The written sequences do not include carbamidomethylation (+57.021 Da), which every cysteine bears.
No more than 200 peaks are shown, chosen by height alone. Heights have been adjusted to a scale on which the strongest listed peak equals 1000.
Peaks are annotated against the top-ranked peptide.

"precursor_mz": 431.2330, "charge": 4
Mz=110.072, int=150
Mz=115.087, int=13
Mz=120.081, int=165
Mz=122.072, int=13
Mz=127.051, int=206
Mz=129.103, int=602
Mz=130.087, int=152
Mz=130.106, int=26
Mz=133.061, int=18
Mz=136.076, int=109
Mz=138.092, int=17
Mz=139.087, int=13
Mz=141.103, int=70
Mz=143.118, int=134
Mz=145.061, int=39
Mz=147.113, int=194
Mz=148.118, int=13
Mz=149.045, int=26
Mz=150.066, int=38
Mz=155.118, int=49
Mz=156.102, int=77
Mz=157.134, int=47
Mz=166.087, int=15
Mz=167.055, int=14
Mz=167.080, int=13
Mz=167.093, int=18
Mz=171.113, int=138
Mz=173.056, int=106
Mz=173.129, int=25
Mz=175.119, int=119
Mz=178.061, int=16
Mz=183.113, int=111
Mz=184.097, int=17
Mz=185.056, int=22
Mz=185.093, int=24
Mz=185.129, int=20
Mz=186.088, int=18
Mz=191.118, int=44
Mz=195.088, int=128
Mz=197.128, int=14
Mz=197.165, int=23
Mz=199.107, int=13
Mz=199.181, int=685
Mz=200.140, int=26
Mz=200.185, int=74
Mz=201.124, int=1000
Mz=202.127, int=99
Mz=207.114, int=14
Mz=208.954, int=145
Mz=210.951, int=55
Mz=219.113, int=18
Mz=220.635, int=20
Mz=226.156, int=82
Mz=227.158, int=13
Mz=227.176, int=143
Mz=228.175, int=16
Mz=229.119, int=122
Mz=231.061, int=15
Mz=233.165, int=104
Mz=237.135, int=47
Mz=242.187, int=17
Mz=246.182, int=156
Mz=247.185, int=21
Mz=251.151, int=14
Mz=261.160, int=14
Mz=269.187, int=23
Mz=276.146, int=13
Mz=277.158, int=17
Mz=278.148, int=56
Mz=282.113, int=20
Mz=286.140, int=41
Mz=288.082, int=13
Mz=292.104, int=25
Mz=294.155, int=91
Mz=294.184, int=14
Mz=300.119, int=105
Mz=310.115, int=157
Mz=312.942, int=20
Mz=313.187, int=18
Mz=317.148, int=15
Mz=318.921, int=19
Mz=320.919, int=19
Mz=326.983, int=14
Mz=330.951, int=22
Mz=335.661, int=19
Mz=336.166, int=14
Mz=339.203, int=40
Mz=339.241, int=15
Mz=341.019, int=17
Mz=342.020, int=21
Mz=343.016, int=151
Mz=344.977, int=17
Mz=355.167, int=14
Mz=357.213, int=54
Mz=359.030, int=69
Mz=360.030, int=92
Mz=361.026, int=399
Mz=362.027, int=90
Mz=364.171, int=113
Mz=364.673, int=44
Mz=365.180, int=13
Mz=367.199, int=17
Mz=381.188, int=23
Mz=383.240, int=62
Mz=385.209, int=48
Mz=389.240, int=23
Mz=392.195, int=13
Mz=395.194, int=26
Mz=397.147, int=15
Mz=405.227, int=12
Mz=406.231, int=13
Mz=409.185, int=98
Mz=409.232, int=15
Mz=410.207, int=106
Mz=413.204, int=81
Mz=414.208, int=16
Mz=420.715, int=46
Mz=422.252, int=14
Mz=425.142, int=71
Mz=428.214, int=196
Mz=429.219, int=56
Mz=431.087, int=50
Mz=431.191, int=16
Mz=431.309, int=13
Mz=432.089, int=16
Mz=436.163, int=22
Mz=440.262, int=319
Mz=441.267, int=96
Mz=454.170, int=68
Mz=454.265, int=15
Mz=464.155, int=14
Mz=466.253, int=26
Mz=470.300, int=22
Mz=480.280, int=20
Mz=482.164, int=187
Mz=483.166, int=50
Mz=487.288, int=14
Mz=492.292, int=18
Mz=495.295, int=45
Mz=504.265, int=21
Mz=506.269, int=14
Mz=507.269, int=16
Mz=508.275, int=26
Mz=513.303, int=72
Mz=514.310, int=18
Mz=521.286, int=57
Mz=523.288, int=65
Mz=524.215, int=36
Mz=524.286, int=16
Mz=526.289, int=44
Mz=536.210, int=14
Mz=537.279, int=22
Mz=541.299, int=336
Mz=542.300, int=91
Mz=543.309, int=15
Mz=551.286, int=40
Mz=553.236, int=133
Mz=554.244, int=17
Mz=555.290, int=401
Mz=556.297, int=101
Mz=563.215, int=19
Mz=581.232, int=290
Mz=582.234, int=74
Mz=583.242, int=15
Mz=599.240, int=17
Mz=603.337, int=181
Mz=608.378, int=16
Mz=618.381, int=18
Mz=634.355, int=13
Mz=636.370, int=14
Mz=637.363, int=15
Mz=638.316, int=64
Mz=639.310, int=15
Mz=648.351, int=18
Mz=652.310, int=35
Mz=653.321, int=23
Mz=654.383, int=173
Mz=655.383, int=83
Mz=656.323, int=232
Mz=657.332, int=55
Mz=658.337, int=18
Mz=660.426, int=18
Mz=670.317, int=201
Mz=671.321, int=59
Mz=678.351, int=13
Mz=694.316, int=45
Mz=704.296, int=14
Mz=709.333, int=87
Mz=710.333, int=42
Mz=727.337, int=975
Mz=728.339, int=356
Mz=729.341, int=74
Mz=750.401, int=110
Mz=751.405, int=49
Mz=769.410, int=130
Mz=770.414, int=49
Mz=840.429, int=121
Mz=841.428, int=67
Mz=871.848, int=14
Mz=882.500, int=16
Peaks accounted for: 147.113 (y1); 246.182 (y2); 383.240 (y3); 440.262 (y4); 220.635 (y4^2+); 555.290 (y5); 278.148 (y5^2+); 670.317 (y6); 335.661 (y6^2+); 727.337 (y7); 364.171 (y7^2+); 840.429 (y8); 420.715 (y8^2+); 229.119 (b2); 357.213 (b3); 454.265 (b4); 541.299 (b5); 656.323 (b6); 769.410 (b7); 385.209 (b7^2+); 882.500 (b8); 129.103 (y1-H2O); 130.087 (y1-NH3); 422.252 (y4-H2O); 537.279 (y5-H2O); 652.310 (y6-H2O); 709.333 (y7-H2O); 355.167 (y7-H2O^2+); 339.203 (b3-H2O); 523.288 (b5-H2O); 638.316 (b6-H2O); 201.124 (a2); 513.303 (a5); 143.118 (int(LG-CO)); 145.061 (int(GD-CO)); 167.080 (int(PS-H2O)); 167.093 (int(GH-CO)); 171.113 (int(LG)); 173.056 (int(GD)); 185.093 (int(PS)); 195.088 (int(GH)); 199.181 (int(LL-CO)); 226.156 (int(KP)); 227.176 (int(LL)); 231.061 (int(DD)); 237.135 (int(HV)); 242.187 (int(IK)); 286.140 (int(LGD)); 288.082 (int(GDD)); 294.155 (int(GHV)); 300.119 (int(PSN(deam))); 310.115 (int(DGH)); 313.187 (int(KPS)); 339.241 (int(IKP)); 409.185 (int(DGHV)); 413.204 (int(PSN(deam)L)); 425.142 (int(DDGH)); 428.214 (int(KPSN(deam))); 526.289 (int(PSN(deam)LL)); 110.072 (imm H); 130.106 (y1-H2O 13C); 148.118 (y1 13C); 200.185 (int(LL-CO) 13C); 202.127 (a2 13C); 227.158 (int(KP) 13C); 247.185 (y2 13C); 336.166 (y6^2+ 13C); 364.673 (y7^2+ 13C); 414.208 (int(PSN(deam)L) 13C); 429.219 (int(KPSN(deam)) 13C); 441.267 (y4 13C); 514.310 (a5 13C); 542.300 (b5 13C); 543.309 (b5 13C2); 556.297 (y5 13C); 657.332 (b6 13C); 658.337 (b6 13C2); 671.321 (y6 13C); 710.333 (y7-H2O 13C); 728.339 (y7 13C); 729.341 (y7 13C2); 770.414 (b7 13C); 841.428 (y8 13C)
Proposed peptide: DIKPSN(deam)LLLGDDGHVK
Assignment confidence: 0.99
Mods: deamidation on N6; Chemical formula: C75H124N20O26; Organism: Homo sapiens; Measured neutral mass: 1720.903 Da; Order not fixed by the main ion series: D1-I2

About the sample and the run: Derived from Homo sapiens. Protease for the digest: trypsin. Ion dissociation was performed by HCD.